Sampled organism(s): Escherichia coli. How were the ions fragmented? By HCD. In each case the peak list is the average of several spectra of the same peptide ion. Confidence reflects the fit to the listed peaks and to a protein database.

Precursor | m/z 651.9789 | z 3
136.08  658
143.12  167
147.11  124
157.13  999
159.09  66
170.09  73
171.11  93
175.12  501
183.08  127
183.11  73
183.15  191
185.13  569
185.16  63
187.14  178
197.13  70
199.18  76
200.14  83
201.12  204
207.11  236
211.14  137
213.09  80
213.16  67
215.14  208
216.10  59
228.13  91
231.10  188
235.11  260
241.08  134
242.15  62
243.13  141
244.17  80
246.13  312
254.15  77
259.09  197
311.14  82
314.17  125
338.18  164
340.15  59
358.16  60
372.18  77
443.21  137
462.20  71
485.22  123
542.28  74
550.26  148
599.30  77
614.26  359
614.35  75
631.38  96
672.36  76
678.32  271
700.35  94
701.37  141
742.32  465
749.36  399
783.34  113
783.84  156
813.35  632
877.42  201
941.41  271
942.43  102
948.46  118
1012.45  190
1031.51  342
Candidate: ALEEVGLTEAQAQEM[+15.9949]YR
Match confidence: confident
Modifications: oxidation on M15 | Bond coverage: 13 of 16 | Protein match: Respiratory nitrate reductase 1 beta chain (narH, P11349) | Position in protein: 429-445 | Organism: Escherichia coli | Order taken from the database: A1-L2, L7-E9
Fragment matches:
y1	175.12
y2	338.18
y3	485.22
y4	614.26
y5	742.32
y6	813.35
y7	941.41
y8	1012.45
y11^2+	678.32
b2	185.13
b3	314.17
b4	443.21
b5	542.28
b6	599.30
y4-CH4SO	550.26
y6-CH4SO	749.36
y7-CH4SO	877.42
y7-H2O^2+	462.20
y8-CH4SO	948.46
a2	157.13
internal-GL-CO	143.12
internal-GL	171.11
internal-LT-CO	187.14
internal-LT-H2O	197.13
internal-TE-H2O	213.09
internal-LT	215.14
internal-TE	231.10
internal-EE-H2O	241.08
internal-LE	243.13
internal-EE	259.09
internal-EEV-H2O	340.15
internal-EEV	358.16
internal-LEE	372.18
Y immonium	136.08
y7 13C	942.43